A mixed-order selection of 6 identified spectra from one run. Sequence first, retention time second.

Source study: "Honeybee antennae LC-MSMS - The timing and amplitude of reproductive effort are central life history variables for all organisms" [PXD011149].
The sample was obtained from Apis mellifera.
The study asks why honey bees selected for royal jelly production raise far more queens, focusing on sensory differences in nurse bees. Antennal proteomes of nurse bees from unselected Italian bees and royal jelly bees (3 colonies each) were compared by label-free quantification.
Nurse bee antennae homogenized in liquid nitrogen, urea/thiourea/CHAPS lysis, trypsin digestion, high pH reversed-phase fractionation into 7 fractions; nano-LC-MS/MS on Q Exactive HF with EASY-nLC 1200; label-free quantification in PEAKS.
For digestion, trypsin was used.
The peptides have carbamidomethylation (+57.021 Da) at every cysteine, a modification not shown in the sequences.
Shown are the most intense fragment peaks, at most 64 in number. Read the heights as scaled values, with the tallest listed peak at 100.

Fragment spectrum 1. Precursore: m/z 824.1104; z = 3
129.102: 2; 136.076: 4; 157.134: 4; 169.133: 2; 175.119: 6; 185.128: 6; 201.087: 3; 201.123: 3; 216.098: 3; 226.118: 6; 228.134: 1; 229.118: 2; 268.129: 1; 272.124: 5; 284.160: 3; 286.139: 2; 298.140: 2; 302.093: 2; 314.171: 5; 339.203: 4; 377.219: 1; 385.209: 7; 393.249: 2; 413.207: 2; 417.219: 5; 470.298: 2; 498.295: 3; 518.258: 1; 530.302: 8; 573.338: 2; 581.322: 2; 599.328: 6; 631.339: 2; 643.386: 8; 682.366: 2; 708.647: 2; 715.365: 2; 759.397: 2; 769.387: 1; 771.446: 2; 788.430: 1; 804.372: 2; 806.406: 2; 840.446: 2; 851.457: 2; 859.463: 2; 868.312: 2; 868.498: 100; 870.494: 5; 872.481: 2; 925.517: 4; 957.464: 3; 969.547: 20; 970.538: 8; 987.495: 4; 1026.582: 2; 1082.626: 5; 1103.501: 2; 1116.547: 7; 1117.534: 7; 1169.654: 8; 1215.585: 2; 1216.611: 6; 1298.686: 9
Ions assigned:
mz,ion
175.119,y1
417.219,y4
530.302,y5
643.386,y6
771.446,y7
868.498,y8
969.547,y9
1082.626,y10
1169.654,y11
1298.686,y12
185.128,b2
314.171,b3
385.209,b4
498.295,b5
581.322,b6-H2O
682.366,b7-H2O
840.446,b9-H2O
157.134,a2
470.298,a5
201.087,int AE
201.123,int SL
216.098,int SQ
226.118,int PQ
228.134,int QV
229.118,int VE
272.124,int AEA
339.203,int PQL
ID: LAEALTTSASQVESLTPQLINAGR
Estimated confidence: 99%
Also possible: nothing close
RT: 83.3 min

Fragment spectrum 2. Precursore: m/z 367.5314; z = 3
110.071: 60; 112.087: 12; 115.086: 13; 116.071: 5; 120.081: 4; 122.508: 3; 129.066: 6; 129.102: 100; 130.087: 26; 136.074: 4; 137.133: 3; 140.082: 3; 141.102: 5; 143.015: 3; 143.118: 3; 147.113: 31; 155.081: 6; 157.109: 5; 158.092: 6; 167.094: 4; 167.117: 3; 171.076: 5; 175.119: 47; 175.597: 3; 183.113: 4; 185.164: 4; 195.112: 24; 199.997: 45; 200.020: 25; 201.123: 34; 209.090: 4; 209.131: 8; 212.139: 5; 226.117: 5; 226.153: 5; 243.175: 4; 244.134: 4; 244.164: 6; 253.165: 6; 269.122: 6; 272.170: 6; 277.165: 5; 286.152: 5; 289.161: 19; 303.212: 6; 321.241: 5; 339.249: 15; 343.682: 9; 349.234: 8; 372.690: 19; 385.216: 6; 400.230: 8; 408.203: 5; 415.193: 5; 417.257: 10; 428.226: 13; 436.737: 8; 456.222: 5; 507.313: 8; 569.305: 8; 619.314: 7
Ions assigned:
mz,ion
147.113,y1
303.212,y2
417.257,y3
209.131,y3++
619.314,y5
436.737,y7++
385.216,b3
569.305,b5
129.102,y1-H2O
130.087,y1-NH3
400.230,y3-NH3
428.226,y7-NH3++
201.123,a2
456.222,int RPSD
112.087,imm R-NH3
ID: DLRPSDNRK
Estimated confidence: 99%
Also possible: nothing close
RT: 8.1 min

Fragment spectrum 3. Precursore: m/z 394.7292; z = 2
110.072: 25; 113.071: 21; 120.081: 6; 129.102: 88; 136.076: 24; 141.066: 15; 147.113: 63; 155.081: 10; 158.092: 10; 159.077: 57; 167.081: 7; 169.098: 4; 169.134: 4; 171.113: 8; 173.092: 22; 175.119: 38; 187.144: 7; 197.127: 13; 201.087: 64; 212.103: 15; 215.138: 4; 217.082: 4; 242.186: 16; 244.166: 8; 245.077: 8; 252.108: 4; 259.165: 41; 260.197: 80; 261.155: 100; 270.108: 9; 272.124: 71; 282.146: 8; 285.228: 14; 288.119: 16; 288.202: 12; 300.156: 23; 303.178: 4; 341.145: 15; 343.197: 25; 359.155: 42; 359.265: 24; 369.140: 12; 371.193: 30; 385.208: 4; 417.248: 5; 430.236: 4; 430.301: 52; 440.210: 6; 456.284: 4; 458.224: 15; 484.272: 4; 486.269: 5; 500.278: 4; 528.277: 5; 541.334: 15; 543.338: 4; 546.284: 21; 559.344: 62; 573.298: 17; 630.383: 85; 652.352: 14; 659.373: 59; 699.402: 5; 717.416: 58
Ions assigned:
mz,ion
147.113,y1
260.197,y2
359.265,y3
430.301,y4
559.344,y5
630.383,y6
717.416,y7
159.077,b2
359.155,b4
129.102,y1-H2O
242.186,y2-H2O
541.334,y5-H2O
699.402,y7-H2O
141.066,b2-H2O
212.103,b3-H2O
341.145,b4-H2O
270.108,int SAE-H2O
272.124,int AEA
282.146,int EAV-H2O
288.119,int SAE
300.156,int EAV
371.193,int AEAV
ID: ASAEAVLK
Estimated confidence: 99%
Also possible: nothing close
RT: 11.0 min

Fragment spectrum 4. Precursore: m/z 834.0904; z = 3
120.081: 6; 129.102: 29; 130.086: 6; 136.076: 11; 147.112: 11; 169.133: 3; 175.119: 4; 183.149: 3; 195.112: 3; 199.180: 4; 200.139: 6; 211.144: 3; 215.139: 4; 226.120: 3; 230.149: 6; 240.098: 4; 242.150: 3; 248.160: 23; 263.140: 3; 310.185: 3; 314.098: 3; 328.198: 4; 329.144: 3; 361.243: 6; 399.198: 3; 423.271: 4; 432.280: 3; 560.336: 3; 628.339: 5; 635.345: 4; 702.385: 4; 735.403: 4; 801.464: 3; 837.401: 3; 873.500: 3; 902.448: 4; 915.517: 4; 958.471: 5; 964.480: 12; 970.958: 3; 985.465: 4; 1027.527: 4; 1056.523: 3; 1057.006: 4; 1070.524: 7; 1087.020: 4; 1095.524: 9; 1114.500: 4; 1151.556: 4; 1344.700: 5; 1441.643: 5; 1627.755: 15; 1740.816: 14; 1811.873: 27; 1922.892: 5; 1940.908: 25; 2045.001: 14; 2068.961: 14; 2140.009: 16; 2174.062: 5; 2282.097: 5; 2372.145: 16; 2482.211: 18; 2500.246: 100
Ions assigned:
mz,ion
147.112,y1
248.160,y2
361.243,y3
432.280,y4
560.336,y5
873.500,y8
1344.700,y12
958.471,y17++
2045.001,y18
1087.020,y19++
2372.145,y21
200.139,b2
328.198,b3
1627.755,b14
1740.816,b15
1811.873,b16
1940.908,b17
970.958,b17++
2068.961,b18
2140.009,b19
1070.524,b19++
129.102,y1-H2O
130.086,y1-NH3
230.149,y2-H2O
310.185,b3-H2O
1922.892,b17-H2O
2500.246,p
215.139,int IT
329.144,int AEQ
ID: KAQQELEEAEERADLAEQAITK
Estimated confidence: 99%
Also possible: nothing close
RT: 97.1 min

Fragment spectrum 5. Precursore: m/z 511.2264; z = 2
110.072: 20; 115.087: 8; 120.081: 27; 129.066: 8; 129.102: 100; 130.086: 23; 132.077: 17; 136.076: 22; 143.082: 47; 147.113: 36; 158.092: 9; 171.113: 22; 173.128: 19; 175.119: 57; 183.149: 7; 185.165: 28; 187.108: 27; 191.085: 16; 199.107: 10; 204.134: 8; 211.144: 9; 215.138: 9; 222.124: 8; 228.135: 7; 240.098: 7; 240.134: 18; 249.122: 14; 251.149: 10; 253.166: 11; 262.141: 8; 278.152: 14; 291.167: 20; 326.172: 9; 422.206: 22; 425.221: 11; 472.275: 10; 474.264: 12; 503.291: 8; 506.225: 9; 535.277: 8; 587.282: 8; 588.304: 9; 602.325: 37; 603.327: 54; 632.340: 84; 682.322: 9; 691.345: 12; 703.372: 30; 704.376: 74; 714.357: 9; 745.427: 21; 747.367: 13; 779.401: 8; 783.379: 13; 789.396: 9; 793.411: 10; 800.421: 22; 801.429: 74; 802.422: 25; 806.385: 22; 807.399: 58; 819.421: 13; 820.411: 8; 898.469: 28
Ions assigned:
mz,ion
147.113,y1
204.134,y2
291.167,y3
422.206,y4
632.340,y6
747.367,y7
129.102,y1-H2O
130.086,y1-NH3
187.108,y2-NH3
ID: NCDPLMSGK
Estimated confidence: 99%
Also possible: nothing close
RT: 13.7 min

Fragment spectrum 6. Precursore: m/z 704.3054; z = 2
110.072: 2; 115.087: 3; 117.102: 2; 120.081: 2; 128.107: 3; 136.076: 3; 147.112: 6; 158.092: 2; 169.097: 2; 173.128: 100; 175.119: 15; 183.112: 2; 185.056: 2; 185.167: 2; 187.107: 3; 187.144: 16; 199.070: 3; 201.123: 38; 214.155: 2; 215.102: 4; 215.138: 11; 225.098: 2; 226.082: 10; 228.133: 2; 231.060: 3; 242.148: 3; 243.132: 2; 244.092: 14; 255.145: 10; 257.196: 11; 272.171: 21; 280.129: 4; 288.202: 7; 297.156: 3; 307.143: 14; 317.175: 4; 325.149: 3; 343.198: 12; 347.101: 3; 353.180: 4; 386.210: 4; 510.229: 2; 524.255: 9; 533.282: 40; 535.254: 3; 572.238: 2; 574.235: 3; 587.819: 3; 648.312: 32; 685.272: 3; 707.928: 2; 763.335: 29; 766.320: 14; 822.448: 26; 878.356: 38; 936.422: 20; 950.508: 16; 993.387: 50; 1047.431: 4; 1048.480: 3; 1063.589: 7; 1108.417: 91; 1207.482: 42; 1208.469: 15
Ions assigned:
mz,ion
175.119,y1
272.171,y2
386.210,y3
533.282,y4
648.312,y5
763.335,y6
878.356,y7
993.387,y8
1108.417,y9
1207.482,y10
201.123,b2
158.092,y1-NH3
255.145,y2-NH3
183.112,b2-H2O
173.128,a2
187.107,int VD-CO
215.102,int VD
231.060,int DD
120.081,imm F
ID: SIVDDDDDFNPR
Estimated confidence: 99%
Also possible: nothing close
RT: 29.7 min